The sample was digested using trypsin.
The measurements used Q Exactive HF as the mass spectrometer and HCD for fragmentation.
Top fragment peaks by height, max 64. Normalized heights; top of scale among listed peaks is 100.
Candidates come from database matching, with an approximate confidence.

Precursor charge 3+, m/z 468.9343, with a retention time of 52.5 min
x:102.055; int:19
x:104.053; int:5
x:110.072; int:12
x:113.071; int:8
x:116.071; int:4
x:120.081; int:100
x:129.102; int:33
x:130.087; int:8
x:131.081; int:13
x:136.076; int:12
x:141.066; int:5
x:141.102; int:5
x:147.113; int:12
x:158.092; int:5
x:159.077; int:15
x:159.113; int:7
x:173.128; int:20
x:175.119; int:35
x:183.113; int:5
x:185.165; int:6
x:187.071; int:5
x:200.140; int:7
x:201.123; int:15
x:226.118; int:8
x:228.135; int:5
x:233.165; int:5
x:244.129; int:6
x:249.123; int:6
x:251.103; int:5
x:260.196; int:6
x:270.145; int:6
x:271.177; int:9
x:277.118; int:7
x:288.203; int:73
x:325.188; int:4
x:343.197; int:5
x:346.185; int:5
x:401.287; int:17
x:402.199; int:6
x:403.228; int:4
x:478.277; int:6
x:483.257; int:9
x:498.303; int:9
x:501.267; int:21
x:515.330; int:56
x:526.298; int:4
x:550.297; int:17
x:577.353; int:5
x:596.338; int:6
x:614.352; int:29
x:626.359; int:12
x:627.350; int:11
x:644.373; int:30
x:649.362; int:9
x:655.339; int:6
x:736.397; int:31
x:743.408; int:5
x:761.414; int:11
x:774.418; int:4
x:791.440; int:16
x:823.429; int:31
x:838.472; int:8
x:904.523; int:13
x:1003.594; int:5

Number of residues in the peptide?
Its length is 12 residues.

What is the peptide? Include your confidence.
GTDKVLFENIIR - 0.99

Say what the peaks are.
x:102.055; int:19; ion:E immonium
x:104.053; int:5; ion:none
x:110.072; int:12; ion:none
x:113.071; int:8; ion:none
x:116.071; int:4; ion:none
x:120.081; int:100; ion:F immonium
x:129.102; int:33; ion:none
x:130.087; int:8; ion:none
x:131.081; int:13; ion:a2
x:136.076; int:12; ion:none
x:141.066; int:5; ion:b2-H2O
x:141.102; int:5; ion:none
x:147.113; int:12; ion:none
x:158.092; int:5; ion:y1-NH3
x:159.077; int:15; ion:b2
x:159.113; int:7; ion:none
x:173.128; int:20; ion:none
x:175.119; int:35; ion:y1
x:183.113; int:5; ion:none
x:185.165; int:6; ion:none
x:187.071; int:5; ion:none
x:200.140; int:7; ion:internal NI-CO
x:201.123; int:15; ion:none
x:226.118; int:8; ion:none
x:228.135; int:5; ion:internal NI
x:233.165; int:5; ion:none
x:244.129; int:6; ion:internal DK
x:249.123; int:6; ion:internal FE-CO
x:251.103; int:5; ion:none
x:260.196; int:6; ion:none
x:270.145; int:6; ion:none
x:271.177; int:9; ion:y2-NH3
x:277.118; int:7; ion:internal FE
x:288.203; int:73; ion:y2
x:325.188; int:4; ion:none
x:343.197; int:5; ion:internal DKV
x:346.185; int:5; ion:none
x:401.287; int:17; ion:y3
x:402.199; int:6; ion:b4
x:403.228; int:4; ion:none
x:478.277; int:6; ion:none
x:483.257; int:9; ion:b5-H2O
x:498.303; int:9; ion:y4-NH3
x:501.267; int:21; ion:b5
x:515.330; int:56; ion:y4
x:526.298; int:4; ion:none
x:550.297; int:17; ion:b10-H2O^2+
x:577.353; int:5; ion:none
x:596.338; int:6; ion:b6-H2O
x:614.352; int:29; ion:b6
x:626.359; int:12; ion:y5-H2O
x:627.350; int:11; ion:y5-NH3
x:644.373; int:30; ion:y5
x:649.362; int:9; ion:none
x:655.339; int:6; ion:none
x:736.397; int:31; ion:none
x:743.408; int:5; ion:b7-H2O
x:761.414; int:11; ion:b7
x:774.418; int:4; ion:y6-NH3
x:791.440; int:16; ion:y6
x:823.429; int:31; ion:none
x:838.472; int:8; ion:none
x:904.523; int:13; ion:y7
x:1003.594; int:5; ion:y8
Likely co-fragmented peptide: LSSVFDIR (2+, m/z 468.76): b2 201.123, y3 403.228, y5 649.362, y6 736.397, y7 823.429